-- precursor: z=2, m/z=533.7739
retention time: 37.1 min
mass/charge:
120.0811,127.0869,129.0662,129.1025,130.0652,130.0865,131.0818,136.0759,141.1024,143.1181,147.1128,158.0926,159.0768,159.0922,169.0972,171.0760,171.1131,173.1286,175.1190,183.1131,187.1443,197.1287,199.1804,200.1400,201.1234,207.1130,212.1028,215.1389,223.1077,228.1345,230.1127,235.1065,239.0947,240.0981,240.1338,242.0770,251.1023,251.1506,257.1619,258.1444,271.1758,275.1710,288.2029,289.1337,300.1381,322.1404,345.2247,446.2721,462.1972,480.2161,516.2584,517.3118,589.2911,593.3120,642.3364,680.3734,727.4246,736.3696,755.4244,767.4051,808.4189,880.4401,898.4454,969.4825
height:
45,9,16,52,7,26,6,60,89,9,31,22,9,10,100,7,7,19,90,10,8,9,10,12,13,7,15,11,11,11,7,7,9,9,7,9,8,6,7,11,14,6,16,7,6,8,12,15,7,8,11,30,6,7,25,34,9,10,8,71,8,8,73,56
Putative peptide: PAMSYASALR (firm)
Error: +5.2 ppm | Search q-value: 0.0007 | Organism: Homo sapiens | Measured neutral mass: 1065.533 Da
Marked peaks:
131.0818 int. AS-28
136.0759 imm. Y
141.1024 a2
158.0926 y1-17
159.0768 int. AS
169.0972 b2
175.1190 y1
207.1130 int. YA-28
212.1028 int. ASA-18
223.1077 int. SY-28
230.1127 int. ASA
235.1065 int. YA
251.1023 int. SY
271.1758 y2-17
288.2029 y2
300.1381 b3
322.1404 int. SYA
446.2721 y4
517.3118 y5
680.3734 y6
767.4051 y7
880.4401 y8-18
898.4454 y8
969.4825 y9

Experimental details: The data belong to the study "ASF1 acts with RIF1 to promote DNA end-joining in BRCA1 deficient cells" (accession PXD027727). The biological material was derived from Homo sapiens. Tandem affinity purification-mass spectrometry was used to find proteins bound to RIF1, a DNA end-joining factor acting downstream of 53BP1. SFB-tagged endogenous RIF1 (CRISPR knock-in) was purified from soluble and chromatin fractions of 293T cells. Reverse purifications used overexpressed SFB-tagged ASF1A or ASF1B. Conditions of this sample: strain: HEK293T; material: cells; genotype: overexpression of SFB-tagged ASF1B; treatment: bait: SFB-ASF1B; extract: tandem affinity purification. Proteins were digested with trypsin. MS/MS on Q Exactive HF, fragmentation by HCD.